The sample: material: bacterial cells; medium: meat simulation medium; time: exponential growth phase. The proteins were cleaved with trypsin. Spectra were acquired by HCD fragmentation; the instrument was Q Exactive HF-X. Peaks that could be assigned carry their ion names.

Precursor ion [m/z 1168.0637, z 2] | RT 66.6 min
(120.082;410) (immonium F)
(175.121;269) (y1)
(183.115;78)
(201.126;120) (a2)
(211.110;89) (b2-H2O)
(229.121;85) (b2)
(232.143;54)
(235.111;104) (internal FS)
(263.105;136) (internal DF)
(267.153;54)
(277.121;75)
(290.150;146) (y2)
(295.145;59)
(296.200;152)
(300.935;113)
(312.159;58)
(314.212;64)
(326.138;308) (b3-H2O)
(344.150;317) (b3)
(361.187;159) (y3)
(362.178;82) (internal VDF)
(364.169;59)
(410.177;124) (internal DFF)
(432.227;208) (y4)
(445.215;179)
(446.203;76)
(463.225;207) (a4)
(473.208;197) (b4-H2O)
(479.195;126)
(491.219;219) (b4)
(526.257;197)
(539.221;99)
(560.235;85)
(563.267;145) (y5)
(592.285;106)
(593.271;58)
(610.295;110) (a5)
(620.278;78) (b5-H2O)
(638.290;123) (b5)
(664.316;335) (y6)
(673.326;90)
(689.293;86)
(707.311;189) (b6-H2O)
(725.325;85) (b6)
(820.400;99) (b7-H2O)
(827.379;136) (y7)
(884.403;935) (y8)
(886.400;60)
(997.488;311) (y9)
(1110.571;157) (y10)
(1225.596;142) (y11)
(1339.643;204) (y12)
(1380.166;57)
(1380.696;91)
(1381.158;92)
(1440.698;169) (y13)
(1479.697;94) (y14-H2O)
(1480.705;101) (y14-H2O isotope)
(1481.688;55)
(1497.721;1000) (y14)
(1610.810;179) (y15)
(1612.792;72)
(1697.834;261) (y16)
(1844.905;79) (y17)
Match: EVDFFSIGTNDLIGYTMAADR
Probability: 0.99
Modifications: none
Monoisotopic mass: 2334.0838 Da
Mass error: +12.4 ppm
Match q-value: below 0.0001
Residues the ladder does not order: E1-V2